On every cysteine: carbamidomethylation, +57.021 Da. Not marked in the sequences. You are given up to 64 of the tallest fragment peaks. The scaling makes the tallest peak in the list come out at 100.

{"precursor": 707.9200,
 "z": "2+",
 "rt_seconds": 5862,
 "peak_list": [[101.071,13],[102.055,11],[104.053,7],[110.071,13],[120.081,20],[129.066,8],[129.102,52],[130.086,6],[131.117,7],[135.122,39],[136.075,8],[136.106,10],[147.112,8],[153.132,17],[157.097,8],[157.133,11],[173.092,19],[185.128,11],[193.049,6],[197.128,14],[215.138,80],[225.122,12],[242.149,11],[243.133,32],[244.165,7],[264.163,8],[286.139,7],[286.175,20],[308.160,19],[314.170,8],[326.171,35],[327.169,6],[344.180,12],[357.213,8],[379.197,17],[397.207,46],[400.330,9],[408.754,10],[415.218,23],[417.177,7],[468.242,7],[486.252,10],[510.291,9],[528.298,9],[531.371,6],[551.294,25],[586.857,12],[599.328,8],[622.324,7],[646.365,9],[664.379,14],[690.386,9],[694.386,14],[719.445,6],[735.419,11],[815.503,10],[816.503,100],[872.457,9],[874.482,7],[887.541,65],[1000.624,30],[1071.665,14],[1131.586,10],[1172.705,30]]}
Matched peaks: 816.503 [y7], 215.138 [a2], 887.541 [y8], 129.102 [y1-H2O], 397.207 [b4-H2O], 326.171 [b3-H2O], 243.133 [b2], 1000.624 [y9], 1172.705 [y11], 415.218 [b4], 286.175 [internal ITA], 173.092 [internal TA], 1071.665 [y10], 225.122 [b2-H2O], 586.857 [y11²⁺], 344.180 [b3], 102.055 [a1], 185.128 [internal AL], 157.133 [internal AL-CO], 408.754 [y7²⁺], 528.298 [b5], 510.291 [b5-H2O], 147.112 [y1], 357.213 [internal TALA], 104.053 [immonium M], 130.086 [y1-NH3], 719.445 [y6]
ID: EITALAPSIMKIK - 0.99
Calculated monoisotopic mass: 1413.8265 Da; Explained intensity: 62%; From protein: Putative beta-actin-like protein 3 (POTEKP, Q9BYX7); Taxon: Homo sapiens; Precursor neutral mass: 1413.825 Da

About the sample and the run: The biological source of the sample is Homo sapiens. The digestion used trypsin. Fragmentation was done with HCD.